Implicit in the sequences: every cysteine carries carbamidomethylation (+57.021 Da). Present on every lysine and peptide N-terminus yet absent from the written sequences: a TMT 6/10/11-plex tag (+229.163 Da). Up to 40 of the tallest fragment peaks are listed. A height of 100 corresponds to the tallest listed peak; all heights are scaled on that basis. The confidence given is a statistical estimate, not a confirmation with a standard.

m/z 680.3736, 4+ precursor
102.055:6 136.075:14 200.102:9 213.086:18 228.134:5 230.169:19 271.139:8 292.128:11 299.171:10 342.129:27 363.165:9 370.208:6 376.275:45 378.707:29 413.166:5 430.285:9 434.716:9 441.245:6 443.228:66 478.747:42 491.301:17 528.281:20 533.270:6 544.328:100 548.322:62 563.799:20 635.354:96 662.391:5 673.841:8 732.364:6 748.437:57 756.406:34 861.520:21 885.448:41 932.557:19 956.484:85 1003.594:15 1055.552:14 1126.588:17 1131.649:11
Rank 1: SINPDEAVAYGAAVQAAILSGDK, 99%
Modifications: only the fixed ones
Calculated monoisotopic mass: 2717.4642 Da
Precursor mass error: +0.4 ppm
Matched intensity: 78%
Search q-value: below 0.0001
Taxon: Felis catus
Order not fixed by the main ion series: S1-I2, P4-D5, Y10-V14
Peak assignments: 102.06: Imm-E; 136.08: Imm-Y; 200.10: internal QA; 213.09: internal PD; 228.13: internal IN; 230.17: whole tag; 271.14: internal QAA; 292.13: internal AYG; 299.17: internal AVQ; 342.13: internal PDE; 363.17: internal AYGA; 370.21: internal AAVQ; 376.28: y(1); 413.17: internal PDEA; 430.29: b(2); 491.30: y(2); 544.33: b(3); 548.32: y(3); 635.35: y(4); 748.44: y(5); 756.41: b(5); 861.52: y(6); 885.45: b(6); 932.56: y(7); 956.48: b(7); 1003.59: y(8); 1055.55: b(8); 1126.59: b(9); 1131.65: y(9)

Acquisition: Sample source (organism): Felis catus. The sample: material: kidney cortex. Protease: trypsin. Instrument = Orbitrap Fusion Lumos.